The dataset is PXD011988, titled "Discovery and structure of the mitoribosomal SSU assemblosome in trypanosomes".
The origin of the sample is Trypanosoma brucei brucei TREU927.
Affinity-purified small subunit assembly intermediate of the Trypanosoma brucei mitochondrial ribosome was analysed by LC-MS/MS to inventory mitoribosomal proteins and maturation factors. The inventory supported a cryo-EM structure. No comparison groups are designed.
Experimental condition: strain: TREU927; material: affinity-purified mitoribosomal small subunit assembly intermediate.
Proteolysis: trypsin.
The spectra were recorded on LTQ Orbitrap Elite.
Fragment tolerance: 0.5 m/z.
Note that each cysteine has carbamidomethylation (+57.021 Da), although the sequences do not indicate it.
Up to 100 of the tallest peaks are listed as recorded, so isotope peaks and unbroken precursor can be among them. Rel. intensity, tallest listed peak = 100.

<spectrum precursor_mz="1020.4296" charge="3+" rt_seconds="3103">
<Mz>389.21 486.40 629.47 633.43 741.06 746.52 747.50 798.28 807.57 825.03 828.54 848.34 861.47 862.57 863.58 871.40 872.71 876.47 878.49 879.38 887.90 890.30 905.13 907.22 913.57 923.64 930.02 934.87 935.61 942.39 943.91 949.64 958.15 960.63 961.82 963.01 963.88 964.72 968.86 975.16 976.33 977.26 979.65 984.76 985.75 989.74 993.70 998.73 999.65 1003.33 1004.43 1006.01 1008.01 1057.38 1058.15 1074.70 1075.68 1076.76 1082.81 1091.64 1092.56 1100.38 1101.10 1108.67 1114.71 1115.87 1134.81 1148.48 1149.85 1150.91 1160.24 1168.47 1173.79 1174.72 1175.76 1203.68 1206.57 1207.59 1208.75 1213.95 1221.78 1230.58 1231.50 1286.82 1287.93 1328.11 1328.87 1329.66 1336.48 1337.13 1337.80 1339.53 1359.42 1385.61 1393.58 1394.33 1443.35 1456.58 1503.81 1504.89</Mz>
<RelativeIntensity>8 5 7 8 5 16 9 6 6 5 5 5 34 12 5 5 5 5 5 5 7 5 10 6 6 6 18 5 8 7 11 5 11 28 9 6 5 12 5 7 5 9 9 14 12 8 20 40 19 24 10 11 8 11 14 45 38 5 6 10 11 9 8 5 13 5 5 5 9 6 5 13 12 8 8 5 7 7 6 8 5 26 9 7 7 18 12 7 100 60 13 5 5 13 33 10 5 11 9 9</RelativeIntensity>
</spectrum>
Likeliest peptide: CNNPDCADWNHGDGCLVNVDIETLDR - very strong, 99%
Modifications: only the fixed ones
Mass error: +2.2 ppm
Cleavages seen: 16 of 25
Source protein: Uncharacterized protein (Tb05.3C6.760, Q582B2)
Observed mass: 3058.267 Da
Interpreted peaks: y5 (633.43) | y6 (746.52) | y7 (861.47) | y8 (960.63) | y9 (1074.70) | y10 (1173.79) | y11 (1286.82) | y13 (1503.81) | y16^2 (907.22) | y18^2 (1057.38) | y19^2 (1114.71) | y23^2 (1336.48) | y24^2 (1393.58) | b3 (389.21) | b14^2 (807.57) | b16^2 (943.91) | b17^2 (993.70) | b19^2 (1100.38) | b24^2 (1385.61) | b25^2 (1443.35) | y6 13C (747.50) | y7 13C (862.57) | y8 13C (961.82) | y9 13C (1075.68) | y10 13C (1174.72) | y13 13C (1504.89)